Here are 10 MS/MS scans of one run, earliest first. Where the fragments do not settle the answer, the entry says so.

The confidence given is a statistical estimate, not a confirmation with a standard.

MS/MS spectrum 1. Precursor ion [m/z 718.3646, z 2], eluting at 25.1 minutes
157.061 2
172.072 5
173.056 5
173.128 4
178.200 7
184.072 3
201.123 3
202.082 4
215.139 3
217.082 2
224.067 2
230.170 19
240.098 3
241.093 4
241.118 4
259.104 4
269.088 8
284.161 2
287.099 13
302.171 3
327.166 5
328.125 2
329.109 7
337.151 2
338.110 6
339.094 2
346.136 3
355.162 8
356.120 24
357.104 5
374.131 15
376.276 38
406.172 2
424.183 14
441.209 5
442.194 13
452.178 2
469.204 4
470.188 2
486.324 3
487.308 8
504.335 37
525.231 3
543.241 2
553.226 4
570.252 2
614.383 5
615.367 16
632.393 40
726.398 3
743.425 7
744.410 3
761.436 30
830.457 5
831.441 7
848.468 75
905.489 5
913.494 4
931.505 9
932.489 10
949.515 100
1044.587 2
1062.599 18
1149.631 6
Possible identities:
  DGNSLTSEQQK[TMT6plex]	very strong
Observed mass: 1434.715 Da
What each peak is: {"376.276": "y1", "504.335": "y2", "632.393": "y3", "761.436": "y4", "848.468": "y5", "949.515": "y6", "1062.599": "y7", "1149.631": "y8", "173.056": "b2", "287.099": "b3", "374.131": "b4", "486.324": "y2-H2O", "487.308": "y2-NH3", "614.383": "y3-H2O", "615.367": "y3-NH3", "743.425": "y4-H2O", "744.410": "y4-NH3", "830.457": "y5-H2O", "831.441": "y5-NH3", "931.505": "y6-H2O", "932.489": "y6-NH3", "1044.587": "y7-H2O", "269.088": "b3-H2O", "356.120": "b4-H2O", "357.104": "b4-NH3", "469.204": "b5-H2O", "470.188": "b5-NH3", "570.252": "b6-H2O", "259.104": "a3", "346.136": "a4", "172.072": "int(GN)", "173.128": "int(SL-CO)", "184.072": "int(NS-H2O)", "201.123": "int(SL)", "202.082": "int(NS)", "215.139": "int(LT)", "217.082": "int(SE)", "284.161": "int(SLT-H2O)", "302.171": "int(SLT)", "230.170": "whole tag"}

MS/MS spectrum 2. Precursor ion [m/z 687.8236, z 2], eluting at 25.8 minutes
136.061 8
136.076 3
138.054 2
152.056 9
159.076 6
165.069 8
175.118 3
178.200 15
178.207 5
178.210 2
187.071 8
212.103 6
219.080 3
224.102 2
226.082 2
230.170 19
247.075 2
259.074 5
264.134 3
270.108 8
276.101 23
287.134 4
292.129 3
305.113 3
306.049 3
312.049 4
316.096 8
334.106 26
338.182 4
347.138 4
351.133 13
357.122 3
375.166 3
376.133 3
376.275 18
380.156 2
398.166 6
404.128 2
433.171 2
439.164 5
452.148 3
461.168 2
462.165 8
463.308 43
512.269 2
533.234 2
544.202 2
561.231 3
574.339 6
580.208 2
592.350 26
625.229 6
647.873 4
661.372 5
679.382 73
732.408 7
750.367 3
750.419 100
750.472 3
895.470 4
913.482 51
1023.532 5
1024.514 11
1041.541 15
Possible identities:
  DAM[Oxidation]QYASESK[TMT6plex]	very strong
Observed mass: 1373.633 Da
What each peak is: {"376.275": "y1", "463.308": "y2", "592.350": "y3", "679.382": "y4", "750.419": "y5", "913.482": "y6", "1041.541": "y7", "187.071": "b2", "334.106": "b3", "462.165": "b4", "625.229": "b5", "574.339": "y3-H2O", "661.372": "y4-H2O", "732.408": "y5-H2O", "895.470": "y6-H2O", "1023.532": "y7-H2O", "1024.514": "y7-NH3", "512.269": "y7-H2O++", "270.108": "b3-CH4SO", "316.096": "b3-H2O", "398.166": "b4-CH4SO", "561.231": "b5-CH4SO", "159.076": "a2", "219.080": "int(AM[Oxidation])", "264.134": "int(QY-CO)", "276.101": "int(M[Oxidation]Q)", "292.129": "int(QY)", "347.138": "int(AM[Oxidation]Q)", "439.164": "int(M[Oxidation]QY)", "136.076": "immonium Y", "230.170": "whole tag"}

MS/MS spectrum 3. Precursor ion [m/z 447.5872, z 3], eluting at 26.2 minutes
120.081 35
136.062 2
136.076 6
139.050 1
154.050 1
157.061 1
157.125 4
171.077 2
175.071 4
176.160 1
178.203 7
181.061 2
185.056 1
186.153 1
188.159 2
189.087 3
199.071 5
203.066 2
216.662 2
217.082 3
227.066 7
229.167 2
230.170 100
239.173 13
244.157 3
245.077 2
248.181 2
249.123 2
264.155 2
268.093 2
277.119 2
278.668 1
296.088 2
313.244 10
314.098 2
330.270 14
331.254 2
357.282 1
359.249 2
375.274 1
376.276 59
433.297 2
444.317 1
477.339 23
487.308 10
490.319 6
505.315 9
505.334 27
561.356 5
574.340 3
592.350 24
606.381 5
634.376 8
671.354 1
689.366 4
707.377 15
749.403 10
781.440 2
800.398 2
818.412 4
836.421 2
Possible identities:
  K[TMT6plex]FEDSEK[TMT6plex]	moderate
  [TMT6plex]-KFEDSEK[TMT6plex]	very weak
The site of the modification is ambiguous.
Observed mass: 1339.740 Da
What each peak is (first sequence): {"376.276": "y1", "505.315": "y2", "592.350": "y3", "707.377": "y4", "505.334": "b2", "634.376": "b3", "749.403": "b4", "359.249": "y1-NH3", "487.308": "y2-H2O", "244.157": "y2-H2O++", "574.340": "y3-H2O", "689.366": "y4-H2O", "330.270": "a1", "477.339": "a2", "606.381": "a3", "175.071": "int(DS-CO)", "185.056": "int(DS-H2O)", "189.087": "int(SE-CO)", "199.071": "int(SE-H2O)", "203.066": "int(DS)", "217.082": "int(SE)", "227.066": "int(ED-H2O)", "245.077": "int(ED)", "249.123": "int(FE-CO)", "277.119": "int(FE)", "120.081": "immonium F", "230.170": "whole tag"}

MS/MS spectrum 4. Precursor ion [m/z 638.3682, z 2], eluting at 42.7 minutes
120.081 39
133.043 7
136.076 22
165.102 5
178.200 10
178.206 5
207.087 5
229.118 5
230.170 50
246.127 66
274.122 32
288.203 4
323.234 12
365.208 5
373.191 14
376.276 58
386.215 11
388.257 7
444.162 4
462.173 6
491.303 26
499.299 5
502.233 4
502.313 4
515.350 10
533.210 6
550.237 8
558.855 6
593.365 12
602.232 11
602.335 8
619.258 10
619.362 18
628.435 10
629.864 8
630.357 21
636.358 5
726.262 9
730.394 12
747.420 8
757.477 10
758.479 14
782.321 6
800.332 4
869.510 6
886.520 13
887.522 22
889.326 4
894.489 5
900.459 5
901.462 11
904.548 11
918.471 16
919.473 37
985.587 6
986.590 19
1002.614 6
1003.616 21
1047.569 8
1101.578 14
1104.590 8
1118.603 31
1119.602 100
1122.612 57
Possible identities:
  C[Carbamidomethyl]LVEELRK[TMT6plex]	strong
Observed mass: 1274.722 Da
What each peak is: {"376.276": "y1", "1002.614": "y6", "274.122": "b2", "373.191": "b3", "502.233": "b4", "900.459": "b7", "515.350": "y2-NH3", "628.435": "y3-NH3", "757.477": "y4-NH3", "886.520": "y5-NH3", "985.587": "y6-NH3", "133.043": "a1", "246.127": "a2", "230.170": "whole tag"}

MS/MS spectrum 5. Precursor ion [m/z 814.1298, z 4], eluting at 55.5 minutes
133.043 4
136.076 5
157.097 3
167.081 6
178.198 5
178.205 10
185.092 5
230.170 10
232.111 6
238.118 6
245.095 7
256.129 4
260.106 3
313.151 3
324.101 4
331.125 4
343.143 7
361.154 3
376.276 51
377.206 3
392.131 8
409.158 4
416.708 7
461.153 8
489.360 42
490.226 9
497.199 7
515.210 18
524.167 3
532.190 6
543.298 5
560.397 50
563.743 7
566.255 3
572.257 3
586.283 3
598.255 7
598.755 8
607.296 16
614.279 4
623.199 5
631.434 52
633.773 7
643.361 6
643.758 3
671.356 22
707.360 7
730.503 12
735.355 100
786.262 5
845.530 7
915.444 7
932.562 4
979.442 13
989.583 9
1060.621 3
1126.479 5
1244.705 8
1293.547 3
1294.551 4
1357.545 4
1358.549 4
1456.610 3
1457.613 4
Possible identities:
  [TMT6plex]-M[Oxidation]TEQPMM[Dioxidation]C[Carbamidomethyl]AYC[Carbamidomethyl]VTEPSAGSDVAAIK[TMT6plex]	weak
  [TMT6plex]-M[Oxidation]TEQPM[Dioxidation]MC[Carbamidomethyl]AYC[Carbamidomethyl]VTEPSAGSDVAAIK[TMT6plex]	weak
The site of the modification is ambiguous.
Observed mass: 3252.490 Da
What each peak is (first sequence): {"376.276": "y1", "489.360": "y2", "560.397": "y3", "631.434": "y4", "730.503": "y5", "845.530": "y6", "932.562": "y7", "989.583": "y8", "1060.621": "y9", "1244.705": "y11", "377.206": "b1", "607.296": "b3", "735.355": "b4", "1126.479": "b7", "1357.545": "b9", "543.298": "b3-CH4SO", "671.356": "b4-CH4SO", "1293.547": "b9-CH4SO", "1456.610": "b10-CH4SO", "707.360": "a4", "157.097": "int(PS-CO)", "167.081": "int(PS-H2O)", "185.092": "int(PS)", "232.111": "int(C[Carbamidomethyl]V-CO)", "238.118": "int(PSA-H2O)", "256.129": "int(PSA)", "260.106": "int(C[Carbamidomethyl]V)", "313.151": "int(PSAG)", "324.101": "int(YC[Carbamidomethyl])", "331.125": "int(AGSD)", "343.143": "int(C[Carbamidomethyl]VT-H2O)", "361.154": "int(C[Carbamidomethyl]VT)", "392.131": "int(PMM[Dioxidation])", "515.210": "int(PSAGSD)", "623.199": "int(PMM[Dioxidation]C[Carbamidomethyl]A)", "786.262": "int(PMM[Dioxidation]C[Carbamidomethyl]AY)", "133.043": "immonium C(cam)", "136.076": "immonium Y", "230.170": "whole tag", "1294.551": "b9-CH4SO 13C", "1358.549": "b9 13C", "1457.613": "b10-CH4SO 13C"}

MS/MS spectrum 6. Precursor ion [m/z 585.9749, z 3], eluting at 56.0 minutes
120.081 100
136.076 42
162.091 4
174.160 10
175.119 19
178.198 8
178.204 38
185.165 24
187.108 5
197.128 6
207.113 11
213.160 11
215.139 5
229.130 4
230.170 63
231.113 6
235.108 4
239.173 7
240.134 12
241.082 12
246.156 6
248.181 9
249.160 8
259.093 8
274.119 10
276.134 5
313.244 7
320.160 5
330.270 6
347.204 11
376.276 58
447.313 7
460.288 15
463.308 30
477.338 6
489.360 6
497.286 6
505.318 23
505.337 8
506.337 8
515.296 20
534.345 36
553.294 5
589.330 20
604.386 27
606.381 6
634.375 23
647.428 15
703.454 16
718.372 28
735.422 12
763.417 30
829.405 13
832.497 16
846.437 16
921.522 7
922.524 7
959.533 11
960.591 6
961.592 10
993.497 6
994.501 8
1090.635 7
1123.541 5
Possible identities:
  K[TMT6plex]FEEFQEELTAR	strong
Observed mass: 1754.903 Da
What each peak is: {"175.119": "y1", "246.156": "y2", "347.204": "y3", "460.288": "y4", "589.330": "y5", "718.372": "y6", "846.437": "y7", "993.497": "y8", "505.337": "b2", "634.375": "b3", "763.417": "b4", "229.130": "y2-NH3", "829.405": "y7-NH3", "330.270": "a1", "477.338": "a2", "606.381": "a3", "735.422": "a4", "120.081": "immonium F", "230.170": "whole tag"}

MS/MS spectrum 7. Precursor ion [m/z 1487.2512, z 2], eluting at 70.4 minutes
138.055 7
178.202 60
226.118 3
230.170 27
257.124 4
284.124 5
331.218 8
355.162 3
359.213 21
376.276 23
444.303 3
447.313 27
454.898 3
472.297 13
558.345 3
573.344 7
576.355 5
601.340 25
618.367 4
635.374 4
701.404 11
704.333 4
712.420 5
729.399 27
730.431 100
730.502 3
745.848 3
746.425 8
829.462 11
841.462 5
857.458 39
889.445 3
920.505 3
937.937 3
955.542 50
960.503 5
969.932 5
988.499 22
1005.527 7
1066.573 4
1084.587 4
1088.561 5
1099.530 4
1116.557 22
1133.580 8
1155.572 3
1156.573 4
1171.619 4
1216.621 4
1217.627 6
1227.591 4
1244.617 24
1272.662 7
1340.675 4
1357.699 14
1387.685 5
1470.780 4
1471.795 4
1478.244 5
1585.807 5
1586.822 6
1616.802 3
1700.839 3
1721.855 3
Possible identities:
  [TMT6plex]-ELEQQMQQILDDTSEPQPGEAK[TMT6plex] at M+1	very strong
Observed mass: 2972.488 Da (M+1 peak)
What each peak is: {"376.276": "y1", "447.313": "y2", "576.355": "y3", "730.431": "y5", "955.542": "y7", "1084.587": "y8", "1171.619": "y9", "1272.662": "y10", "1387.685": "y11", "359.213": "b1", "472.297": "b2", "601.340": "b3", "729.399": "b4", "857.458": "b5", "988.499": "b6", "1116.557": "b7", "1244.617": "b8", "1357.699": "b9", "1470.780": "b10", "1585.807": "b11", "1700.839": "b12", "558.345": "y3-H2O", "712.420": "y5-H2O", "841.462": "y6-NH3", "1066.573": "y8-H2O", "1099.530": "b7-NH3", "1227.591": "b8-NH3", "1340.675": "b9-NH3", "331.218": "a1", "444.303": "a2", "573.344": "a3", "701.404": "a4", "829.462": "a5", "960.503": "a6", "1088.561": "a7", "1216.621": "a8", "1478.244": "precursor-NH3++", "226.118": "int(PQ)", "257.124": "int(QQ)", "284.124": "int(PGE)", "355.162": "int(EPQ)", "230.170": "whole tag", "1217.627": "a8 13C", "1471.795": "b10 13C", "1586.822": "b11 13C"}

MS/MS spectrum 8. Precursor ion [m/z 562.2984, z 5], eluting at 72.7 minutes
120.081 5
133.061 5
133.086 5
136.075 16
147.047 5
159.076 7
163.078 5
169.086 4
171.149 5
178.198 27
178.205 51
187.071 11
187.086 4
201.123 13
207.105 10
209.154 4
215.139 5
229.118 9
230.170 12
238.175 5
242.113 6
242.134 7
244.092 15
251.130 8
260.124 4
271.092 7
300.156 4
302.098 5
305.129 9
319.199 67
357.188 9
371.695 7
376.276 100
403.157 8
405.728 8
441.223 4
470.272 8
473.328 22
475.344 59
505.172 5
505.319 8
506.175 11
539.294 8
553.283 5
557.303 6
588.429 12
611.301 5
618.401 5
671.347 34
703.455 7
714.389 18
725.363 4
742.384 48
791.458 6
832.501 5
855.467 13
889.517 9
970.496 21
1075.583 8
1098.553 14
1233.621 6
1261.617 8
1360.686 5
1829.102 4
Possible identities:
  RAEISNAIDQYVTGTIGEGEDLVK[TMT6plex]	very strong
Observed mass: 2806.456 Da
What each peak is: {"376.276": "y1", "475.344": "y2", "238.175": "y2++", "588.429": "y3", "703.455": "y4", "832.501": "y5", "889.517": "y6", "1075.583": "y8", "357.188": "b3", "470.272": "b4", "557.303": "b5", "671.347": "b6", "742.384": "b7", "371.695": "b7++", "855.467": "b8", "970.496": "b9", "1098.553": "b10", "1261.617": "b11", "1360.686": "b12", "539.294": "b5-H2O", "725.363": "b7-NH3", "714.389": "a7", "1233.621": "a11", "159.076": "int(TG)", "187.071": "int(GE)", "201.123": "int(IS)", "215.139": "int(TI)", "229.118": "int(ID)", "242.113": "int(TGT-H2O)", "244.092": "int(DQ)", "260.124": "int(TGT)", "300.156": "int(AID)", "302.098": "int(GED)", "136.075": "immonium Y", "230.170": "whole tag"}

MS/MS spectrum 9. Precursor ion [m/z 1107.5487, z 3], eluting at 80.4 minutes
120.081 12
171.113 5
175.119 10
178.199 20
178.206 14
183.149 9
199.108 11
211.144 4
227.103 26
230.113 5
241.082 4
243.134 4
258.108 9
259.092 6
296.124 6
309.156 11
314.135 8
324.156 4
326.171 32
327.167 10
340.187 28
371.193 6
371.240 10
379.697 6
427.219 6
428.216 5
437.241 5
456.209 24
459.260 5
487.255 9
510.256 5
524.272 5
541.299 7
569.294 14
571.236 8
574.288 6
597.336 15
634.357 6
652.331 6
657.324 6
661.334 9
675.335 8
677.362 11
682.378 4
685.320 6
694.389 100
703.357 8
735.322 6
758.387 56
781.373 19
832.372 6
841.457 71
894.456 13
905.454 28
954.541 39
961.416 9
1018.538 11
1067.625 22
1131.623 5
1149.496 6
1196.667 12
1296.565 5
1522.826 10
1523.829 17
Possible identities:
  TSPELFSEEEFLPLDPTQELIFPPELM[Oxidation]R	strong
Observed mass: 3319.624 Da
What each peak is: {"175.119": "y1", "661.334": "y5", "758.387": "y6", "379.697": "y6++", "905.454": "y7", "1018.538": "y8", "1131.623": "y9", "675.335": "b6", "1149.496": "b10", "1296.565": "b11", "371.240": "y3-CH4SO", "597.336": "y5-CH4SO", "694.389": "y6-CH4SO", "841.457": "y7-CH4SO", "954.541": "y8-CH4SO", "1067.625": "y9-CH4SO", "1196.667": "y10-CH4SO", "1522.826": "y13-CH4SO", "510.256": "b5-H2O", "657.324": "b6-H2O", "120.081": "immonium F", "1523.829": "y13-CH4SO 13C"}

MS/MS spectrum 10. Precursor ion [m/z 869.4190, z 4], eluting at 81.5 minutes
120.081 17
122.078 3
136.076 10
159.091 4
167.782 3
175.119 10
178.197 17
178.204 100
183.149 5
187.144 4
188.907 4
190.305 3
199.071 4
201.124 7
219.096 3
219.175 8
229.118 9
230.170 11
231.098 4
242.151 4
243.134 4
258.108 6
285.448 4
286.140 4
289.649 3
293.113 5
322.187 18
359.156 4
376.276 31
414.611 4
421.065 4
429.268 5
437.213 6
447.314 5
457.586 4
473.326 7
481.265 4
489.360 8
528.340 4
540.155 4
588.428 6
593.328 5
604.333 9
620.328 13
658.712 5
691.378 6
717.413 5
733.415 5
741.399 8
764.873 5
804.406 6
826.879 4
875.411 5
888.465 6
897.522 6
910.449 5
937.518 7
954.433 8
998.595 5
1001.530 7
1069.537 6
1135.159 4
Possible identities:
  [TMT6plex]-KM[Oxidation]DLIDLEDETIDAEVMNSLAVTMDDFR	strong
  K[TMT6plex]M[Oxidation]DLIDLEDETIDAEVMNSLAVTMDDFR	very weak
The site of the modification is ambiguous.
Observed mass: 3473.647 Da
What each peak is (first sequence): {"175.119": "y1", "322.187": "y2", "437.213": "y3", "954.433": "y8", "620.328": "b3", "733.415": "b4", "481.265": "b6++", "897.522": "b6-CH4SO", "593.328": "b8-H2O++", "120.081": "immonium F", "230.170": "whole tag"}

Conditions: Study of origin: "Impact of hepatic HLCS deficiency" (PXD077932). Sample source (organism): Mus musculus. Experimental condition: run type: fraction series; material: liver; genotype: Hlcs floxed; time: 24 h fasted; tmt mix: eGFP-injected control and iCre-injected Hlcs liver knockout; fraction: 18. Peptides were generated by digestion with trypsin. Acquisition details: instrument Orbitrap Fusion Lumos, fragmentation HCD.